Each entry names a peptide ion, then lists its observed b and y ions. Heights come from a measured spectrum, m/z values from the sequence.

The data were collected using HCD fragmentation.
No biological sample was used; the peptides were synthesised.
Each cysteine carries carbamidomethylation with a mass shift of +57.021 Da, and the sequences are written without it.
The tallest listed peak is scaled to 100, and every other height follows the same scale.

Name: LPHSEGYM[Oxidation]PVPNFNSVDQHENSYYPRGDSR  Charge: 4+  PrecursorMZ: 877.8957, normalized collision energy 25
175.119 2 y1
211.144 1 b2
262.151 36 y2
348.203 3 b3
392.685 2 b7++
434.199 7 y4
466.203 29 b8++
514.729 6 b9++
550.760 16 y9++
564.263 10 b10++
564.278 10 b5
608.275 2 y15+++
621.299 2 b6
672.302 3 y11++
724.323 2 y18+++
740.832 4 y12++
784.362 18 b7
794.688 24 y20+++
804.861 8 y13++
862.375 10 y14++
911.909 4 y15++
931.398 61 b8
955.425 8 y16++
1012.446 8 y17++
1083.489 6 b19++
1085.980 6 y18++
1100.512 7 y9
1127.519 20 b10
1143.002 5 y19++
1191.528 100 y20++
1289.589 7 y22++

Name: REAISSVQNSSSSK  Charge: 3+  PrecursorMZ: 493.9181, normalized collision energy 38
147.113 32 y1
234.145 28 y2
321.177 17 y3
357.188 43 b3
408.209 23 y4
470.272 28 b4
495.241 30 y5
557.304 27 b5
609.284 58 y6
644.336 100 b6
737.342 30 y7
743.405 20 b7

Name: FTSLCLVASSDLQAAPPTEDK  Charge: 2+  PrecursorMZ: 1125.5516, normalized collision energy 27
589.283 7 y5
686.336 100 y6
722.354 4 b6
757.373 9 y7
821.420 4 y16++
821.423 4 b7
828.410 4 y8
956.468 3 y9
1184.579 4 y11
1271.611 6 y12
1358.643 9 y13
1429.681 23 y14
1528.749 9 y15
1564.768 4 b15
1641.833 4 y16

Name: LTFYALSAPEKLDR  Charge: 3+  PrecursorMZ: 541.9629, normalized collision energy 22
175.119 3 y1
215.139 25 b2
290.146 1 y2
362.207 2 b3
379.214 3 y6++
403.230 1 y3
414.732 3 y7++
458.248 5 y8++
514.790 11 y9++
525.271 1 b4
531.325 1 y4
550.309 30 y10++
596.308 1 b5
631.841 36 y11++
660.367 1 y5
705.375 100 y12++
709.392 1 b6
725.385 1 b13++
755.899 25 y13++
757.420 3 y6
796.424 1 b7
828.457 1 y7
915.489 2 y8
1028.573 1 y9
1099.611 1 y10